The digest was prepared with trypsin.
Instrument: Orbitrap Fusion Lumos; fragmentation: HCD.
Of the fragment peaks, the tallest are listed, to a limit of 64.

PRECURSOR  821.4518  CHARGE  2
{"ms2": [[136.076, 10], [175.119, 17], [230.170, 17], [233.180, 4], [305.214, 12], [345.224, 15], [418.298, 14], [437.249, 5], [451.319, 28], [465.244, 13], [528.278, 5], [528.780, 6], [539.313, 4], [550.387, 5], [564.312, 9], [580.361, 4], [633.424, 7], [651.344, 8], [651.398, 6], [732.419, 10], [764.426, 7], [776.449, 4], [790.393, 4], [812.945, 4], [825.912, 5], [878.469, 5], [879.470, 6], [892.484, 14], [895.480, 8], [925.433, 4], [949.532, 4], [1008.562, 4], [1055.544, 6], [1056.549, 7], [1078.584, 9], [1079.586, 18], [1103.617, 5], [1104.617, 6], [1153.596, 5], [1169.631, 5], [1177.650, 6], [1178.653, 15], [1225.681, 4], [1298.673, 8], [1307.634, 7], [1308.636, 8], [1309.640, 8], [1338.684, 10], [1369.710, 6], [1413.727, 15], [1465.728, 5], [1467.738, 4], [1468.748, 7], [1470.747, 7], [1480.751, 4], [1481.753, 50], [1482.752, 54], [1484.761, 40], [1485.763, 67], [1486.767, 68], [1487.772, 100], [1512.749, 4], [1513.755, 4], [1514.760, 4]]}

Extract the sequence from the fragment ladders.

With m/z 821.4518 and charge 2+, the precursor has a neutral mass of 1640.889 Da.

y series, C-terminal end first, starting from the mass of water plus a proton (19.018):
y1 175.119: +156.101 = R
y3 345.224: +170.105 = a gap consistent with A + V, or G + L/I
y(n) 878.469: +533.245 = residues left unassigned
y(n) 1078.584: +200.115 = a gap consistent with L/I + S, or T + V
y(n) 1177.650: +99.066 = V
MH+ - last y ion: 464.25 = C(+57.02) with the terminal +304.21

Stepping through the b ions from the N-terminus, beginning from a proton (1.007):
b1 465.244: +464.237 = C(+57.02) with the terminal +304.21
b2 564.312: +99.068 = V
b3 651.344: +87.032 = S
b4 764.426: +113.082 = L/I
b5 892.484: +128.058 = Q
b6 1055.544: +163.060 = Y

b 1055.544 plus y 345.224 differs from the neutral mass plus two protons by 242.14 = a gap consistent with E + L/I

Partial sequence: (tmtpro)-C(cam)VSLQY[gap 242.14][gap 170.105]R. Any L could be I.

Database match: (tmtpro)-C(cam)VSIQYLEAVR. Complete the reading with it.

242.14: LE, 242.127 by calculation
170.105: AV, 170.106 by calculation
Its calculated mass is 1640.888 Da, and the precursor gives 1640.889.

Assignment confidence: secure, 99%
Assignments:
m/z 136.076: imm Y
m/z 175.119: y1
m/z 305.214: tag ion
m/z 345.224: y3
m/z 437.249: a1
m/z 465.244: b1
m/z 564.312: b2
m/z 651.344: b3
m/z 764.426: b4
m/z 812.945: precursor-17^2+
m/z 878.469: y7
m/z 892.484: b5
m/z 1055.544: b6
m/z 1056.549: b6 isotope
m/z 1078.584: y9
m/z 1177.650: y10